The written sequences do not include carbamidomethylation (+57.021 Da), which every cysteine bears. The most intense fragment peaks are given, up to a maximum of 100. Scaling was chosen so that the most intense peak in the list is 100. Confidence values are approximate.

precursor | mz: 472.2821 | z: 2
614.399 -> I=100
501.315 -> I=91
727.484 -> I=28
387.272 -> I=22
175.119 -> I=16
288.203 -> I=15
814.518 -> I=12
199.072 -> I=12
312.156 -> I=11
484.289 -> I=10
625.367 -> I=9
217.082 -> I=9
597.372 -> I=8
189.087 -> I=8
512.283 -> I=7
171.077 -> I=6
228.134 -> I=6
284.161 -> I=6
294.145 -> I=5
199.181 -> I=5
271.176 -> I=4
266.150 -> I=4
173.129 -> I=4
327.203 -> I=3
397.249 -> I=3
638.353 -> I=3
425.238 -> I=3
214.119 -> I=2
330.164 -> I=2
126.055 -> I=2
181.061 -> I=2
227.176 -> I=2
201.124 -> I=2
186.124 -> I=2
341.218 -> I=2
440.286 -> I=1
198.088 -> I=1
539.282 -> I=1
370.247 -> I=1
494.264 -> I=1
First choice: ESILNVIR - high
Formula: C41H74N12O13 | Calculated mass: 942.5498 Da | Precursor mass error: -0.2 ppm | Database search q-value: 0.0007 | Residues whose order the peaks leave open: none
Peak labels: 614.399 [y5]; 501.315 [y4]; 727.484 [y6]; 387.272 [y3]; 175.119 [y1]; 288.203 [y2]; 814.518 [y7]; 199.072 [b2-H2O]; 312.156 [b3-H2O]; 484.289 [y4-NH3]; 217.082 [b2]; 597.372 [y5-NH3]; 189.087 [a2]; 228.134 [LN internal]; 199.181 [IL-CO internal]; 271.176 [y2-NH3]; 173.129 [SI-CO internal]; 327.203 [LNV internal]; 638.353 [b6-H2O]; 425.238 [b4-H2O]; 214.119 [NV internal]; 330.164 [b3]; 227.176 [IL internal]; 201.124 [SI internal]; 186.124 [NV-CO internal]; 341.218 [ILN internal]; 440.286 [ILNV internal]; 539.282 [b5-H2O]; 370.247 [y3-NH3]

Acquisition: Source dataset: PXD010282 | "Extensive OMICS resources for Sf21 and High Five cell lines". Species in the dataset: Spodoptera frugiperda and Trichoplusia ni. Recorded for this sample: strain: High Five; material: cells; extract: tryptic peptides, high pH reversed-phase prefractionated; method: MaxQuant Andromeda peak list, HCD FTMS. Cleavage enzyme: trypsin. Peaks come from MaxQuant's processed lists, in which most multiply charged fragments are given as 1+.